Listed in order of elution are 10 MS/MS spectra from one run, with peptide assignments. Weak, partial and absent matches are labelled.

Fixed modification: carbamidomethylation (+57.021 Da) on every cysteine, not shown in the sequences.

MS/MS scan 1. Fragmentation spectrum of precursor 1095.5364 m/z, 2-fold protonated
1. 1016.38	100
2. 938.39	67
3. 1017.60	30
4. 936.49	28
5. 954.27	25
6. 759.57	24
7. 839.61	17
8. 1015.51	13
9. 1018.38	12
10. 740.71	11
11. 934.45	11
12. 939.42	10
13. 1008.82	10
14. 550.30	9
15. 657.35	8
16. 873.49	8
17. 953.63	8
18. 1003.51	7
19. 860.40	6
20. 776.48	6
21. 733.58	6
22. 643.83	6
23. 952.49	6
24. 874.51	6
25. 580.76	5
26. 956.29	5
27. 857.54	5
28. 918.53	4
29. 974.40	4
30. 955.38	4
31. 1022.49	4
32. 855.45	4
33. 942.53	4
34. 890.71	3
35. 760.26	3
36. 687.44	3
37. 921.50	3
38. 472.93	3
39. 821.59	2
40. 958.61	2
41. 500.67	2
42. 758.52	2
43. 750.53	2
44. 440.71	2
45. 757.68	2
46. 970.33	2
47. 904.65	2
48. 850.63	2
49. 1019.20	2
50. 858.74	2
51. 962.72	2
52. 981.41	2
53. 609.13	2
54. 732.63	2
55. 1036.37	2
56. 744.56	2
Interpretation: not identified

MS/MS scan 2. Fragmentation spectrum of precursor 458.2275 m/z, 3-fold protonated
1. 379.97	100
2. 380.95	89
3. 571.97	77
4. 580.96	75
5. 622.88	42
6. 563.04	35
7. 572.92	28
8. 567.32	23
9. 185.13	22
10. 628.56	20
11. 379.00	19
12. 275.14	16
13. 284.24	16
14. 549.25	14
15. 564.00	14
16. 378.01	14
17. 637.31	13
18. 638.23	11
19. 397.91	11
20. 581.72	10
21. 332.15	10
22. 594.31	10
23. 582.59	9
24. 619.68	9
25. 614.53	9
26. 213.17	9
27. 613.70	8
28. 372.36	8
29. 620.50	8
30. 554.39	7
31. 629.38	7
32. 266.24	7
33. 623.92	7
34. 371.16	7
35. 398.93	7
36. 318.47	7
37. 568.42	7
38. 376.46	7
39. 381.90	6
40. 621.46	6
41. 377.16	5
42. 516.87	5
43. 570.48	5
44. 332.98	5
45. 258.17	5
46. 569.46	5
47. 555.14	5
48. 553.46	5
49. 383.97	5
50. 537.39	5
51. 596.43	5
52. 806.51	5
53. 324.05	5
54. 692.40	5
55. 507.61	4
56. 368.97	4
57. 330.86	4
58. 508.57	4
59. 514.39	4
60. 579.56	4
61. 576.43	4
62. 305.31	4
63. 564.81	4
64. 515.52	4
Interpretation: no reliable match

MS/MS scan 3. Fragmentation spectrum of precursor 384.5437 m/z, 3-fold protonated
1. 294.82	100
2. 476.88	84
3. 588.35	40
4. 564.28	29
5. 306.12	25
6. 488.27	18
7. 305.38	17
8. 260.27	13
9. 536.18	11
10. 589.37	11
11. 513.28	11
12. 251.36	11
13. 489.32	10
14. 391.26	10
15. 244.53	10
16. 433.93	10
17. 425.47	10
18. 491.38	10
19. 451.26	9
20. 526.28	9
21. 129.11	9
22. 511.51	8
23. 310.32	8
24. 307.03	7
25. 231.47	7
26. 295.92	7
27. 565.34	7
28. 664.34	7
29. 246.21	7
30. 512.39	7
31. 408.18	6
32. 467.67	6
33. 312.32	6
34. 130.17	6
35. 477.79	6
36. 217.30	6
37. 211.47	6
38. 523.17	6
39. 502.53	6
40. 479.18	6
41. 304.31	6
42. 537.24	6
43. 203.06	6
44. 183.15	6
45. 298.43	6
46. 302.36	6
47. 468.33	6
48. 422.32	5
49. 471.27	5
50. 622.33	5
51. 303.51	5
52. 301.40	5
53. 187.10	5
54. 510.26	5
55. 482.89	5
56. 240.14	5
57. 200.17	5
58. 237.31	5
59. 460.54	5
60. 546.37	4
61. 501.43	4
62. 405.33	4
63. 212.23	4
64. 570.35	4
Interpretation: no confident match

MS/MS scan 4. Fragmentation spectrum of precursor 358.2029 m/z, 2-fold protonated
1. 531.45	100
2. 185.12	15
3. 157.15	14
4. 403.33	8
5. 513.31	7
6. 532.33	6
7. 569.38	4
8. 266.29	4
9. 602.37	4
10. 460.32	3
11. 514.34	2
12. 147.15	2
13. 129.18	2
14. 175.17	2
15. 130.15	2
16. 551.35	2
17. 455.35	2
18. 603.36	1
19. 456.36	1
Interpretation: AIATPDK, fair, 65%
Fragment matches: 129.18 (y1-H2O); 147.15 (y1); 157.15 (a2); 185.12 (b2); 266.29 (y5++); 460.32 (y4); 513.31 (y5-H2O); 531.45 (y5); 532.33 (y5 iso1); 551.35 (b6-H2O); 569.38 (b6)

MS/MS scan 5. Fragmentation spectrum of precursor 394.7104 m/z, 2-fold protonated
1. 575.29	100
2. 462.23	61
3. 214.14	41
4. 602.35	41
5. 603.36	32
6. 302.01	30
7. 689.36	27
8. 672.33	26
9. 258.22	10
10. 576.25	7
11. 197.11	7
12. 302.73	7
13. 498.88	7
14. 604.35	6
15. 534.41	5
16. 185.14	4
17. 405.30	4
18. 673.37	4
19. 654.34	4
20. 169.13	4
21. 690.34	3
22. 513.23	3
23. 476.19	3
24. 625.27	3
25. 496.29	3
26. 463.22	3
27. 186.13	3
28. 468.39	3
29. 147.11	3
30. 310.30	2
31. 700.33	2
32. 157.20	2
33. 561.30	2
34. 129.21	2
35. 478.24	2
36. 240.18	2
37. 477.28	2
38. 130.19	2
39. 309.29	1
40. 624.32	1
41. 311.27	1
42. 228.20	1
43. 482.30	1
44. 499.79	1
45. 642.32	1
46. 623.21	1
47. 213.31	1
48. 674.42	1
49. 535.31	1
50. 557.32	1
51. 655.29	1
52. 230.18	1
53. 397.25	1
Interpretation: VNLGEEK, firm, 98%
PTMs: none
Fragment matches: 147.11 (y1); 197.11 (b2-NH3); 214.14 (b2); 258.22 (y2-H2O); 310.30 (b3-NH3); 405.30 (y3); 462.23 (y4); 463.22 (y4 iso1); 496.29 (b5-NH3); 513.23 (b5); 575.29 (y5); 576.25 (y5 iso1); 625.27 (b6-NH3); 672.33 (y6-NH3); 673.37 (y6-NH3 iso1); 689.36 (y6); 690.34 (y6 iso1)

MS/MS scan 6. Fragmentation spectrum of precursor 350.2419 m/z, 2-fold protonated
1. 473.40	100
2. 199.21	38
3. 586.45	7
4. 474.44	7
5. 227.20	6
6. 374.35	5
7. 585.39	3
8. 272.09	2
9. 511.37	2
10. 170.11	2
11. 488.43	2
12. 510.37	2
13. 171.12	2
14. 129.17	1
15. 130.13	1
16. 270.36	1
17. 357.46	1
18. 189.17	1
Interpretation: IIVGGLK, fair, 75%
Fragment matches: 199.21 (a2); 227.20 (b2); 374.35 (y4); 473.40 (y5); 474.44 (y5 iso1); 586.45 (y6)

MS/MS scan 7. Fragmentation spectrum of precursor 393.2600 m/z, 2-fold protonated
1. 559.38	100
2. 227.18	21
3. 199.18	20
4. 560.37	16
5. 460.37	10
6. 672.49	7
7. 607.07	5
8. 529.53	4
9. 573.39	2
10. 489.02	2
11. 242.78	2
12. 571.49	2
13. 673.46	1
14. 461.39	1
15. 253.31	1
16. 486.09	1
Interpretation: LLVALEK, fair, 80%
Fragment matches: 199.18 (a2); 227.18 (b2); 460.37 (y4); 461.39 (y4 iso1); 559.38 (y5); 560.37 (y5 iso1); 672.49 (y6); 673.46 (y6 iso1)

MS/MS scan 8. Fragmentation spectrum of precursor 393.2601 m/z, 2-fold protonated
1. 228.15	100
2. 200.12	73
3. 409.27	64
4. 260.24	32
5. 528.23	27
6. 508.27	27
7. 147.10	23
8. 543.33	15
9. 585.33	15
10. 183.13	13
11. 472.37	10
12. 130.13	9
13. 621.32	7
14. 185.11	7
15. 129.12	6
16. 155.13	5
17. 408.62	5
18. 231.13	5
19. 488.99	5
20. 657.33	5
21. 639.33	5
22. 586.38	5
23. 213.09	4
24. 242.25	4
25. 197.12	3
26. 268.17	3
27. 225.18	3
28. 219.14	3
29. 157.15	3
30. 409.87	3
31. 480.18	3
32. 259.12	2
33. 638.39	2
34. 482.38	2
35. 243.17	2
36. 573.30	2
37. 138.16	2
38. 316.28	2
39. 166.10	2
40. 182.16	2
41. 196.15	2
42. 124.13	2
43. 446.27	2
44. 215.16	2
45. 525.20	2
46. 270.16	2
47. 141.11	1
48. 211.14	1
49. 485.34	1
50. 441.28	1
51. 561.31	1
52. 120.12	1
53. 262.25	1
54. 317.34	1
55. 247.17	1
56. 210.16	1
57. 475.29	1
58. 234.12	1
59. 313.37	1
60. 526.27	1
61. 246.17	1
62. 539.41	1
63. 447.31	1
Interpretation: ELAIVLK, speculative, 35%
Fragment matches: 129.12 (y1-H2O); 130.13 (y1-NH3); 147.10 (y1); 225.18 (b2-H2O); 242.25 (y2-H2O); 260.24 (y2); 409.27 (b4-H2O); 472.37 (y4); 508.27 (b5-H2O); 543.33 (y5); 621.32 (b6-H2O)

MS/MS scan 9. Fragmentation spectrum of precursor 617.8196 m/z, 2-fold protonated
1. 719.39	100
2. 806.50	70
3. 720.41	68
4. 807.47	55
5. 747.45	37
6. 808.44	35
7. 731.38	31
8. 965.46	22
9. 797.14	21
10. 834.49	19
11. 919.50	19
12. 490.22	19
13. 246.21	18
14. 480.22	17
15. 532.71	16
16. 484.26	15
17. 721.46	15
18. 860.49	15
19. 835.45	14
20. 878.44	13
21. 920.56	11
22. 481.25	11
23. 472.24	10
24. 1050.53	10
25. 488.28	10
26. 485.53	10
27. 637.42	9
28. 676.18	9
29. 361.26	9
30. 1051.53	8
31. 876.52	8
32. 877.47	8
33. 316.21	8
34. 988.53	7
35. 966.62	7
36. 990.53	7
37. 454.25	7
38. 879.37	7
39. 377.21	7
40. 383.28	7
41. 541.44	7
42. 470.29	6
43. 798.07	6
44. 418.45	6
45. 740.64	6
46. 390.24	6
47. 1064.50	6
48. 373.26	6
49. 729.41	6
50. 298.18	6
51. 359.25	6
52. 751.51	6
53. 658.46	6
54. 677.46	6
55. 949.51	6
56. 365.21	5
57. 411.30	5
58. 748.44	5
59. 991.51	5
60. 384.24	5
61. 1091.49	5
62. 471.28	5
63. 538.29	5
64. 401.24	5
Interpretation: no reliable match

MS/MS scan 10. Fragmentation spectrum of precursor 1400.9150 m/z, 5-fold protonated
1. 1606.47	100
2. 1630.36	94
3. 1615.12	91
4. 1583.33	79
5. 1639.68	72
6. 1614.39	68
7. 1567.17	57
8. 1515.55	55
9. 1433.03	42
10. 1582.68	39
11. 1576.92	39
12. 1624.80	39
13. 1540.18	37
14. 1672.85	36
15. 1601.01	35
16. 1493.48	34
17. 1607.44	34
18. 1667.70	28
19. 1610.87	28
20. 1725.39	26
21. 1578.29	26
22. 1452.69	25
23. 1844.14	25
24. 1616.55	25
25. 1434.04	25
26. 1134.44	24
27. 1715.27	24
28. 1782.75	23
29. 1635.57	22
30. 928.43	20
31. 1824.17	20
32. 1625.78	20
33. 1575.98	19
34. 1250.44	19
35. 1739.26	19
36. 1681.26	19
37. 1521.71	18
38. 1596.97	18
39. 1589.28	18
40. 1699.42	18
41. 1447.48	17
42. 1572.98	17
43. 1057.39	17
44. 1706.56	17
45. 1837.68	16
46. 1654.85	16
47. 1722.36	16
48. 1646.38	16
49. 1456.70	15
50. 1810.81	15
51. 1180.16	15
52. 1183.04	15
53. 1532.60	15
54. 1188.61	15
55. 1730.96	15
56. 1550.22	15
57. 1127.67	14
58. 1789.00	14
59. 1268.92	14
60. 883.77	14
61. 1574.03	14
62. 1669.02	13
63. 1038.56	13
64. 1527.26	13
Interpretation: unassigned

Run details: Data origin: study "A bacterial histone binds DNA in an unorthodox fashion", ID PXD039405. Recorded for this sample: organism: Bdellovibrio bacteriovorus; material: cells; extract: sucrose gradient top fraction (soluble cytosolic proteins); method: LTQ Orbitrap Velos, CID, 120 min stepped gradient. Proteolytic enzyme: trypsin. Peptides were fragmented with CID. Fragments were measured at unit resolution, so match them within 0.5 m/z.